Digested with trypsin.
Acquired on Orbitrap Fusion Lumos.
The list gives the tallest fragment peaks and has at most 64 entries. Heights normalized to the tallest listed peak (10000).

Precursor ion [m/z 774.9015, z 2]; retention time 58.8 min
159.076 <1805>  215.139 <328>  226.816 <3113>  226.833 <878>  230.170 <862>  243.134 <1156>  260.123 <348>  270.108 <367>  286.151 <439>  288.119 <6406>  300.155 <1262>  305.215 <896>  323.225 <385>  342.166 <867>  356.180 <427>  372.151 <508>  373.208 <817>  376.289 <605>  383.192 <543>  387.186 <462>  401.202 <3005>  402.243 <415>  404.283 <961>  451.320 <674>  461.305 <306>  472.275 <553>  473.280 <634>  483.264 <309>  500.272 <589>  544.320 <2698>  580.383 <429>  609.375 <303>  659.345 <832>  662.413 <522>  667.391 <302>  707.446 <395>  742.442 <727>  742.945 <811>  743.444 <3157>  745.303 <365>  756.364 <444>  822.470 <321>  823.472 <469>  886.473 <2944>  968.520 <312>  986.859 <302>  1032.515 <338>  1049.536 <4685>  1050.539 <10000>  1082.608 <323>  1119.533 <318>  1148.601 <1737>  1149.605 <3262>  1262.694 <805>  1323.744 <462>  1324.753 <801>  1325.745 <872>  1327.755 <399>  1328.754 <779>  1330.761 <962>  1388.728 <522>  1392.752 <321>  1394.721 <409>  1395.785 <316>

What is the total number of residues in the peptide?
It contains 14 residues.

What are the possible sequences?
* TGELVYLNDAAVQR (confidence 99%)

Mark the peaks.
y3	402.243
y4	473.280
y5	544.320
y6	659.345
y8	886.473
y9	1049.536
y10	1148.601
b2	159.076
b3	288.119
b4	401.202
b5	500.272
y2-NH3	286.151
y7-NH3	756.364
y9-NH3	1032.515
b3-H2O	270.108
b4-H2O	383.192
a3	260.123
a4	373.208
a5	472.275
GEL internal	300.155
NDAA internal	372.151

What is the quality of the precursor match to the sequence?
Taking 774.9045 as the calculated m/z, the error equals -3.8 ppm.

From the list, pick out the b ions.
b2, b3, b4 and b5.

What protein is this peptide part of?
Putative pseudouridylate synthase (Bd3264, Q6MIA3), residues 204 to 217.

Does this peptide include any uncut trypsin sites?
It has none.